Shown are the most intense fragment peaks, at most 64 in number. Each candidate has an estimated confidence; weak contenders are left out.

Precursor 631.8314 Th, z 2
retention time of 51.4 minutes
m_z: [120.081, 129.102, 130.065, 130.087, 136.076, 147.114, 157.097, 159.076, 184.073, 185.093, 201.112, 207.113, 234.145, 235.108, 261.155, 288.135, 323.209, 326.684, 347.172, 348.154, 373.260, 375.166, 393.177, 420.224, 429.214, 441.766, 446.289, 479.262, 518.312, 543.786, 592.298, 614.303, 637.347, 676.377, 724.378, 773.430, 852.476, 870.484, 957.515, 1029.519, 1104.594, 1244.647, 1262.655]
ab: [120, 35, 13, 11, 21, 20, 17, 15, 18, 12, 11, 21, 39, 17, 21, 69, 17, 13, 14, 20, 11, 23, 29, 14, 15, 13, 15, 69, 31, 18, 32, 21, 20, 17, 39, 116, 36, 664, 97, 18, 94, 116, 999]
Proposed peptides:
#1 GTFSPPKQWSK, 99%
Elemental formula: C59H87N15O16 | Precursor error: +2.2 ppm | Explained intensity: 88% | Bond coverage: 8 of 10 | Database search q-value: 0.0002 | Measured neutral mass: 1261.648 Da | Residues whose order the peaks leave open: G1-T2, K7-Q8
What each peak is:
m/z 120.081: imm F
m/z 129.102: y1-H2O+
m/z 130.087: y1-NH3+
m/z 147.114: y1+
m/z 157.097: int(SP-CO)
m/z 159.076: b2+
m/z 185.093: int(SP)
m/z 207.113: int(FS-CO)
m/z 234.145: y2+
m/z 235.108: int(FS)
m/z 288.135: b3-H2O+
m/z 323.209: int(PPK)
m/z 375.166: b4-H2O+
m/z 393.177: b4+
m/z 420.224: y3+
m/z 429.214: int(FSPP)
m/z 479.262: y8++
m/z 543.786: y9-H2O++
m/z 637.347: int(PPKQW)
m/z 676.377: y5+
m/z 724.378: int(PPKQWS)
m/z 773.430: y6+
m/z 852.476: y7-H2O+
m/z 870.484: y7+
m/z 957.515: y8+
m/z 1029.519: b9+
m/z 1104.594: y9+
m/z 1262.655: precursor+

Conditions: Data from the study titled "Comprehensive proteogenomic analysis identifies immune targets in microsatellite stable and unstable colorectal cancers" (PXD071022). Taxon: Homo sapiens. Experimental condition: material: primary tumor tissue (colon); clinical group: gastrointestinal stromal tumor; extract: HLA class I peptides (W6/32 immunoprecipitation). Undigested sample; no protease applied. Run on Orbitrap Ascend.